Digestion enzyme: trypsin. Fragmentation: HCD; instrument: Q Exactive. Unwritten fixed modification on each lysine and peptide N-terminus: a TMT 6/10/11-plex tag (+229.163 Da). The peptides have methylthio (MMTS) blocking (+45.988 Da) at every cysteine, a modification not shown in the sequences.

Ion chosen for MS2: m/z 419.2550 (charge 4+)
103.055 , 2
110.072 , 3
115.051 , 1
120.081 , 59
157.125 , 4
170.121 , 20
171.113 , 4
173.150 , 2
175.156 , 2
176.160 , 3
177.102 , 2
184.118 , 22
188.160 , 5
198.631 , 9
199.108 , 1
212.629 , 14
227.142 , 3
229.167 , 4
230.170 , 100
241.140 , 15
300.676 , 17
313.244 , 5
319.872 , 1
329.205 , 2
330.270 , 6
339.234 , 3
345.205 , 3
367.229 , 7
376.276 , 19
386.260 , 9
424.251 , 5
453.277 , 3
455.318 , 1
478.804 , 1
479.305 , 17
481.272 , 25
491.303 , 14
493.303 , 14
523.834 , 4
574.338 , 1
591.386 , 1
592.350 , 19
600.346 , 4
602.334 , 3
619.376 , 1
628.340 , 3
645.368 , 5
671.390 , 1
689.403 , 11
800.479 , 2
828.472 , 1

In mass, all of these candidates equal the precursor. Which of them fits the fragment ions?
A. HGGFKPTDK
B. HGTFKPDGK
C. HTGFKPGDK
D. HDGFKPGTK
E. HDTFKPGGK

Selected: A, HGGFKPTDK. The b and y ions that match come to 15 for A, 6 for B, 6 for C, 3 for D and 3 for E.

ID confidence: confident, 99%
Peak assignments: 110.072 is imm. H; 115.051 is int GG; 120.081 is imm. F; 171.113 is int PT-CO; 184.118 is b_1++; 199.108 is int PT; 212.629 is b_2++; 230.170 is tag ion; 241.140 is b_3++; 329.205 is b_5+++; 339.234 is a_1+; 345.205 is y_4++; 367.229 is b_1+; 376.276 is y_1+; 424.251 is b_2+; 453.277 is a_3+; 455.318 is int KP; 481.272 is b_3+; 491.303 is y_2+; 493.303 is b_5++; 523.834 is y_5++; 574.338 is y_3-H2O+; 592.350 is y_3+; 600.346 is a_4+; 619.376 is int GGFK; 628.340 is b_4+; 671.390 is y_4-H2O+; 689.403 is y_4+